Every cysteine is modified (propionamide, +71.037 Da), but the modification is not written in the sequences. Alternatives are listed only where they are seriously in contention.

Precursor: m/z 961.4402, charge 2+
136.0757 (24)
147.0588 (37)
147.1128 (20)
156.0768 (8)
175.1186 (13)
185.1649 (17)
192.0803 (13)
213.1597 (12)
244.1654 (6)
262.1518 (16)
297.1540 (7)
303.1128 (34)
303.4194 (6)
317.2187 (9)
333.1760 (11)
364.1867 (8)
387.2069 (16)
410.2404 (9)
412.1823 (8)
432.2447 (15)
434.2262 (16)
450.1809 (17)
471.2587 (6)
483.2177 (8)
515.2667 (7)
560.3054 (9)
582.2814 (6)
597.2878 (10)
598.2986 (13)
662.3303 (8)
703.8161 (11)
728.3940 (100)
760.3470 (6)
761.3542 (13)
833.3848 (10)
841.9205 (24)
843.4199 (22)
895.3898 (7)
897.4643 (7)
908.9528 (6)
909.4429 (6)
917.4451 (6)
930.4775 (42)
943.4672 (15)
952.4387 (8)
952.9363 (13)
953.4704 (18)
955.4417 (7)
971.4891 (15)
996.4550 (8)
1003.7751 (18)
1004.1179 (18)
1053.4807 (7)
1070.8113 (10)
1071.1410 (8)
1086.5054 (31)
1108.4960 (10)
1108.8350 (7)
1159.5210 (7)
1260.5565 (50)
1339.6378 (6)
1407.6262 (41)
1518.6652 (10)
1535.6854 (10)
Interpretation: VLCQFCDQDPAQDAVK, confident
Modified residues: only the fixed ones
Molecular formula: C81H128N22O28S2
Theoretical neutral mass: 1920.8710 Da
Error: -2.7 ppm
Share of listed intensity explained: 52%
Bond coverage: 12 of 15
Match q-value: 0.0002
From protein: E3 ubiquitin-protein ligase Midline-1 (MID1, O15344)
Position in protein: 117-132
Observed mass: 1920.866 Da
Explained peaks:
m/z 147.1128: y1
m/z 317.2187: y3
m/z 432.2447: y4
m/z 560.3054: y5
m/z 728.3940: y7
m/z 843.4199: y8
m/z 971.4891: y9
m/z 1086.5054: y10
m/z 1260.5565: y11
m/z 1407.6262: y12
m/z 1535.6854: y13
m/z 213.1597: b2
m/z 387.2069: b3
m/z 515.2667: b4
m/z 662.3303: b5
m/z 953.4704: y9-H2O
m/z 1518.6652: y13-NH3
m/z 185.1649: a2
m/z 952.4387: precursor-H2O²⁺
m/z 952.9363: precursor-NH3²⁺
m/z 297.1540: int. PAQ
m/z 303.1128: int. CQ
m/z 412.1823: int. QDPA
m/z 450.1809: int. CQF
m/z 483.2177: int. PAQDA

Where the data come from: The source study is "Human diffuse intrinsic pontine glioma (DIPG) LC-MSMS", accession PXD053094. The biological material was derived from Homo sapiens. The study examines how H3.3K27M oncohistones drive CREB5/ID1 expression to sustain stem-like states in diffuse intrinsic pontine glioma cells, and how CREB5 cooperates with BRG1. Flag-tag immunoprecipitation coupled with mass spectrometry was used to identify interaction partners of a Flag-tagged bait, compared with an empty-vector control. Sample details: material: anti-Flag immunoprecipitate from whole-cell lysate; extract: Flag affinity pull-down, SDS-PAGE gel bands. The sample was digested using trypsin. The instrument was Q Exactive HF, and the fragmentation method was HCD.